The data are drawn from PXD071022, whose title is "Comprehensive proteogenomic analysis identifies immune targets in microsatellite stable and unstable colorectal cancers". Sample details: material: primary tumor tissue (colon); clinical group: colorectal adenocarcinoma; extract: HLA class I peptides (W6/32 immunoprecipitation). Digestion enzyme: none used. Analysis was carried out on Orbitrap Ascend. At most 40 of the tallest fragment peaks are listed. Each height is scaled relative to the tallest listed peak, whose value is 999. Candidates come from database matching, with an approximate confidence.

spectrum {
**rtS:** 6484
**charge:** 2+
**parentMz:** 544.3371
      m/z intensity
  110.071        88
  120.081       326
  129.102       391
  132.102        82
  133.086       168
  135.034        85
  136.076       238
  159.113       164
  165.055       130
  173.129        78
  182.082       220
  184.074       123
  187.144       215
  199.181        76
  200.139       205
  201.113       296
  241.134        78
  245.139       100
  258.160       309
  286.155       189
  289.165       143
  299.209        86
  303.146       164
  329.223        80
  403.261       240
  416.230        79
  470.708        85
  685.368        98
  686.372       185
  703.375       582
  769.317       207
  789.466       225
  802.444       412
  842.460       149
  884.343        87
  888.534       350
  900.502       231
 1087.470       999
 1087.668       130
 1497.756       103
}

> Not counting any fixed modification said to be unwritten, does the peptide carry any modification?
None.

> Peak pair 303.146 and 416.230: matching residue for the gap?
Gap: 113.084 | Match: leucine or isoleucine (L/I) | Residue mass: 113.084

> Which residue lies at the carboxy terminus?
F = phenylalanine.

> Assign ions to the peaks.
110.071 -> imm(H) | 120.081 -> imm(F) | 200.139 -> b2 | 299.209 -> b3 | 303.146 -> y2 | 416.230 -> y3 | 789.466 -> y6 | 888.534 -> y7 | 1087.668 -> precursor

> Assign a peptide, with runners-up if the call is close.
AKVFLILHF (prob. 0.99)

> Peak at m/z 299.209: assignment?
You are looking at b3 at m/z 299.209, which corresponds to the first 3 residues (AKV), charge 1+.

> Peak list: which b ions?
b2 and b3.

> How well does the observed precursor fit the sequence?
theoretical_mz=544.3368; error=+0.6 ppm.